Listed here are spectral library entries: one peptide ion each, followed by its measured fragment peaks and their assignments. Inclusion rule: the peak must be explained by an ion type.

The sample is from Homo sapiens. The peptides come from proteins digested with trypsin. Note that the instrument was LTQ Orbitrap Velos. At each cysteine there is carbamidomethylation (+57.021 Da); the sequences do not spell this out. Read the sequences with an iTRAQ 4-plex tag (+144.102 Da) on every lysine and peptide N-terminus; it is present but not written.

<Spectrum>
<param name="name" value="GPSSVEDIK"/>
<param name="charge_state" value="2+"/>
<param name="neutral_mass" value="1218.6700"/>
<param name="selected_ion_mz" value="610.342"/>
<mz>145.108 157.098 167.082 174.135 185.092 202.131 291.215 368.206 386.216 404.299 455.237 473.247 519.326 554.306 615.264 630.360 648.368 701.357 747.439 816.385 834.465</mz>
<intensity>24.6 5.9 7.3 27.0 6.4 20.9 86.7 5.6 5.3 100.0 19.3 11.7 15.2 10.1 6.6 5.3 14.7 8.5 6.6 22.7 5.3</intensity>
<ion>"intact tag" "int(PS-CO)" "int(PS-H2O)" "a1" "int(PS)" "b1" "y1" "b3-H2O" "b3" "y2" "b4-H2O" "b4" "y3" "b5-H2O" "int(PSSVED)" "y4-H2O" "y4" "b6" "y5" "b7" "y6"</ion>
</Spectrum>
Est. probability: 99%

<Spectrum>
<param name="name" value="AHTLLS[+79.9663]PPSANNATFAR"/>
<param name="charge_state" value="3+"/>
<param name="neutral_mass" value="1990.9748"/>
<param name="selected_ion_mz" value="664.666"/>
<mz>120.081 145.108 175.119 353.207 375.225 393.223 423.752 436.243 454.254 494.271 515.795 524.761 539.344 549.327 565.310 567.337 573.289 679.352 749.444 793.395 864.432 951.463 1048.518</mz>
<intensity>23.1 9.5 17.2 10.6 83.8 8.4 100.0 34.1 23.2 23.9 8.0 15.1 8.7 42.2 25.5 44.6 33.3 27.8 47.1 34.8 27.1 28.1 23.6</intensity>
<ion>"immonium F" "intact tag" "y1" "b2" "b6-H3PO4++" "y3" "b7-H3PO4++" "b3-H2O" "b3" "y4" "b9-H3PO4++" "y10++" "a4" "b4-H2O" "y5" "b4" "y11++" "y6" "b6-H3PO4" "y7" "y8" "y9" "y10"</ion>
</Spectrum>
Est. probability: 99%

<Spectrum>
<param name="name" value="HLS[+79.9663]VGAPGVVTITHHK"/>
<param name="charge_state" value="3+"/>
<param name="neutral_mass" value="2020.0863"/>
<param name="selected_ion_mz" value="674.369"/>
<mz>110.071 145.109 155.082 254.150 282.167 291.215 333.694 390.236 395.254 423.242 428.274 440.760 464.273 472.230 472.775 490.294 563.343 564.339 565.334 616.866 620.366 641.714 666.382 691.402 779.467 789.376 845.477 880.514 979.580 1232.721</mz>
<intensity>23.8 21.4 18.0 23.7 17.1 68.8 11.1 9.5 15.8 20.5 100.0 16.9 25.1 10.0 10.0 19.8 23.1 11.5 42.0 46.9 21.3 37.9 52.1 65.1 22.7 28.7 24.3 43.4 15.5 9.3</intensity>
<ion>"immonium H" "intact tag" "int(PG)" "int(PGV)" "b1" "y1" "y4++" "y5++" "b2" "b8-H3PO4++" "y2" "y6++" "b3-H3PO4" "b8++" "b9-H3PO4++" "y7++" "b4-H3PO4" "b4-H3PO4 M+1" "y3" "y10++" "b5-H3PO4" "prec-H3PO4+++" "y4" "b6-H3PO4" "y5" "b6" "b8-H3PO4" "y6" "y7" "y10"</ion>
</Spectrum>
Est. probability: 99%